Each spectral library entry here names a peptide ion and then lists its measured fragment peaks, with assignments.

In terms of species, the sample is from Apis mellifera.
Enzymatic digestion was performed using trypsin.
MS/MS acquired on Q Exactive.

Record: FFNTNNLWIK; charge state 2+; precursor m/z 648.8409
120.081 | 100 F immonium
267.149 | 33 a2
1828.923 | 14
446.276 | 12 y3
1002.538 | 12 y8
147.113 | 9 y1
834.964 | 9
888.488 | 9 y7
288.202 | 7
757.450 | 7
948.484 | 7
985.509 | 7 y8-NH3
557.268 | 7
1669.894 | 7
1567.853 | 7
175.119 | 7
130.086 | 6 y1-NH3
159.091 | 6 W immonium
129.102 | 5 y1-H2O
272.176 | 5 internal-LW-CO
787.439 | 5 y6
819.431 | 5
260.196 | 5 y2
136.076 | 5
131.118 | 5
1041.558 | 5
540.240 | 5
191.081 | 4
300.169 | 4 internal-LW
726.316 | 4
295.142 | 4 b2
216.097 | 4 internal-NT
322.153 | 4
709.288 | 4
342.177 | 4 internal-NNL
559.355 | 4 y4
444.182 | 4 internal-NTNN
698.324 | 3
1040.572 | 2
839.396 | 2
Match confidence: 99%

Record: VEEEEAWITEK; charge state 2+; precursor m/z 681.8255
973.446 | 100
249.160 | 60
1049.513 | 53
277.154 | 45
129.102 | 43 y1-H2O
136.076 | 36
201.123 | 26 a2
876.422 | 22
200.090 | 22
288.202 | 20
853.395 | 20
1133.534 | 19
377.203 | 19 y3
1120.553 | 18
1086.530 | 16
1121.574 | 15
229.118 | 15 b2
747.388 | 14
355.161 | 14
155.118 | 14
490.284 | 14 y4
147.113 | 14 y1
619.291 | 11
676.363 | 11 y5
1233.622 | 10
1005.483 | 10 y8
241.081 | 9
446.259 | 9
227.103 | 9
520.225 | 8
276.155 | 8 y2
575.300 | 8
1076.509 | 8
690.329 | 8
313.223 | 8
258.146 | 8 y2-H2O
569.254 | 8
215.138 | 7
130.087 | 7 y1-NH3
730.327 | 7
Match confidence: 99%